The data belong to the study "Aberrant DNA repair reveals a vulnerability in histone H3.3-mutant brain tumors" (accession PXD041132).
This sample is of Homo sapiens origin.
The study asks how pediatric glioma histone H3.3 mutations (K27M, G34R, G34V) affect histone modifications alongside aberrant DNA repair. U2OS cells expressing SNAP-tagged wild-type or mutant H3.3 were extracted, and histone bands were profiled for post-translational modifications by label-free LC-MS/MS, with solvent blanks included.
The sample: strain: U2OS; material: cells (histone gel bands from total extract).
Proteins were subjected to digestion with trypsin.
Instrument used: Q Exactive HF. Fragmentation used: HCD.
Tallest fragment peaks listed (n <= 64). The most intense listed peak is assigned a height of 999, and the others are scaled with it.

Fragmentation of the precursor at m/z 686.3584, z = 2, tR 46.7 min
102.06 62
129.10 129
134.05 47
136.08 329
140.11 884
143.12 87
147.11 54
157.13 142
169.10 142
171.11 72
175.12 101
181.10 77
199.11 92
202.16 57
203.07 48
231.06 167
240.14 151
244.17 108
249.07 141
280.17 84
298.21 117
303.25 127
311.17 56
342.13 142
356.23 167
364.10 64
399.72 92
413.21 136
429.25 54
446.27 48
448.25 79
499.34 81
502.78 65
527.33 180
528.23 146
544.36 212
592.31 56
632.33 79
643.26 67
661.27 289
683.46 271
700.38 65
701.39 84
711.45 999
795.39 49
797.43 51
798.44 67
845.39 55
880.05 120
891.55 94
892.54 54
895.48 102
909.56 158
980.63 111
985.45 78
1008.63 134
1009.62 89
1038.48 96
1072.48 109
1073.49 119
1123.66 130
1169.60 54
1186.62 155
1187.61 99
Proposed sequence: RGVTIK[Propionyl]PTVDDD, probability 90%
Modified residues: propionylation on K6 | Measured neutral mass: 1370.702 Da | Order not shown by the fragments: R1-I5, P7-T8
Ion assignments:
711.45  b(6)
661.27  y(6)
683.46  a(6)
527.33  b(5)
356.23  b(6)^2
231.06  y(2)-H2O
909.56  b(8)
528.23  internal-PTVDD
249.07  y(2)
1008.63  b(9)
1123.66  b(10)
980.63  a(9)
891.55  b(8)-H2O
499.34  a(5)
643.26  y(6)-H2O
364.10  y(3)
845.39  y(7)
134.05  y(1)